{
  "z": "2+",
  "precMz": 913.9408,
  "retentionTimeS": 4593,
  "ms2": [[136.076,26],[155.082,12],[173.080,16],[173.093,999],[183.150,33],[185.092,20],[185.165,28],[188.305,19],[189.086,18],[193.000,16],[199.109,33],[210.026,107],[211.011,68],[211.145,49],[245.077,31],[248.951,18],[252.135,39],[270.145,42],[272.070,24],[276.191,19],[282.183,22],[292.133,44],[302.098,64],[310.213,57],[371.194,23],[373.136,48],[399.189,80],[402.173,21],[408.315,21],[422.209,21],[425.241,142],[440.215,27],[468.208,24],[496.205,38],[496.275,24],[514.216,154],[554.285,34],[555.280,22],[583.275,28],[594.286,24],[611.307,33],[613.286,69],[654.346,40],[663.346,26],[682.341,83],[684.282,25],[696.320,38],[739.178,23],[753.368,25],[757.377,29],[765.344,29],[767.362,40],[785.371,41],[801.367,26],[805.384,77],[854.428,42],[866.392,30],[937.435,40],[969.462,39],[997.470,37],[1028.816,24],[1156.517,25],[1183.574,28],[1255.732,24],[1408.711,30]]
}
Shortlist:
#1 STPTAEDVTAPLVDEGAPG - high
Chemical formula: C77H123N19O32
Error: +4.9 ppm
Matched intensity: 58%
Backbone bonds with an ion: 6 of 18
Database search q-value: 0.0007
Protein's organism: Homo sapiens
Marked peaks: y(2)+ (173.093), internal PTAED (514.216), internal PLVD (425.241), internal PTAE (399.189), internal PTAEDV (613.286), internal DEG (302.098), internal PLV (310.213), internal DEGA (373.136), internal PTA (270.145), y(9)+ (854.428), internal PTA-H2O (252.135), internal PLVDE (554.285), internal PLVDEG (611.307), y(8)+ (757.377), b(12)+ (1183.574), b(5)-H2O+ (440.215), b(8)+ (801.367), b(7)-H2O+ (684.282), internal TPTA (371.194), internal APL (282.183), b(2)+ (189.086), y(2)-H2O+ (155.082)

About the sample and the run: In terms of species, the sample is from Homo sapiens. Conditions of this sample: material: postmortem brain; clinical group: dementia with Lewy bodies; treatment: pull-down with T18 anti-misfolded tau antibody. Proteolysis: trypsin. Measured on Q Exactive (HCD).